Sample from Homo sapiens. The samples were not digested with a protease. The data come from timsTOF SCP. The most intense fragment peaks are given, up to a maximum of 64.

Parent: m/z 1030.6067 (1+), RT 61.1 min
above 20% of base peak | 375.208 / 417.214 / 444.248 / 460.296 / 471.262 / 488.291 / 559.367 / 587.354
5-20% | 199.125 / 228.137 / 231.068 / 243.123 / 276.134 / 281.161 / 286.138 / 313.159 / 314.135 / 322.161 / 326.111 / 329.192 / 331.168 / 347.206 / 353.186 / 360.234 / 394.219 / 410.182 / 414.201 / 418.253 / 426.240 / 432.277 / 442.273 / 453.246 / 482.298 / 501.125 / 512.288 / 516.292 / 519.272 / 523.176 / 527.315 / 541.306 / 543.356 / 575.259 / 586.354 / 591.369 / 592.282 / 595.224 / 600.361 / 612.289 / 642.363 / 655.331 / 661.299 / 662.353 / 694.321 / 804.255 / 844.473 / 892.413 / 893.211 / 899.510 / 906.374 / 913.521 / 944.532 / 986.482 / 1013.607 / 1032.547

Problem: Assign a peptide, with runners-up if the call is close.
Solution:
#1 VQFLVPQSI [0.99]

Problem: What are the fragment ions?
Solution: 228.137: b2+; 276.134: internal QF; 313.159: internal PQS; 360.234: internal FLV; 375.208: b3+; 426.240: y4-H2O+; 444.248: y4+; 460.296: a4+; 471.262: b4-NH3+; 488.291: b4+; 559.367: a5+; 587.354: b5+; 899.510: b8+; 913.521: y8-H2O+

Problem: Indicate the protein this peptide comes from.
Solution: Ferry endosomal RAB5 effector complex subunit 3 (FERRY3, Q9NQ89), residues 516 to 524.

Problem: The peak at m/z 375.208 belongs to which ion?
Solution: Identity of m/z 375.208: b3+ - the first 3 residues (VQF), charge 1+.

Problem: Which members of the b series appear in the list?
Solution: b2, b3, b4, b5 and b8.